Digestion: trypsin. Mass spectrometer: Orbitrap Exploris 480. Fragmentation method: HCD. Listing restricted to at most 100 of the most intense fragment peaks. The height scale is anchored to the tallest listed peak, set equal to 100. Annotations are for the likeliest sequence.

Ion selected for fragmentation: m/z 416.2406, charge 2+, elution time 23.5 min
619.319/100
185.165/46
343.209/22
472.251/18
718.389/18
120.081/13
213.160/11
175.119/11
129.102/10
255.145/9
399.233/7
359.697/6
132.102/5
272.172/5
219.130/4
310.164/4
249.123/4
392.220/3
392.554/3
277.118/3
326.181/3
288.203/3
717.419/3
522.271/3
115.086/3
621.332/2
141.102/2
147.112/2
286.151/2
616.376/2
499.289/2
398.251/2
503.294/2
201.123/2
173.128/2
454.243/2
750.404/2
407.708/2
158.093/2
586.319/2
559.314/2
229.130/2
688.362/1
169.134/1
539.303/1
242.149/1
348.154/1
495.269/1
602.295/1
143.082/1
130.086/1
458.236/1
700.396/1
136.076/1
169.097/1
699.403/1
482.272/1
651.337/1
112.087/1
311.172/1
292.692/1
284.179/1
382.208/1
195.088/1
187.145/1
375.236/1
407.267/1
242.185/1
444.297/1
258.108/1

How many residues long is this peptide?
7 amino acid residues.

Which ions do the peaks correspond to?
175.12 y1 +R
272.17 y2 +P
343.21 y3 +A
472.25 y4 +E
619.32 y5 +F
310.16 y5++
718.39 y6 +V
359.70 y6++
213.16 b2 +LV
158.09 y1-NH3
255.15 y2-NH3
326.18 y3-NH3
454.24 y4-H2O
602.30 y5-NH3
185.17 a2
141.10 int AP-CO
169.10 int AP
249.12 int FE-CO
277.12 int FE
348.15 int FEA
112.09 R-NH3 immonium
120.08 F immonium

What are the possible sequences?
  LVFEAPR (prob. 99%)

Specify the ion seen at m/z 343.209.
The peak at m/z 343.209 is assigned to y3, which represents the last 3 residues (APR), charge 1+.

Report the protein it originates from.
1-deoxy-D-xylulose 5-phosphate reductoisomerase (dxr, B2UMJ9), residues 295 to 301.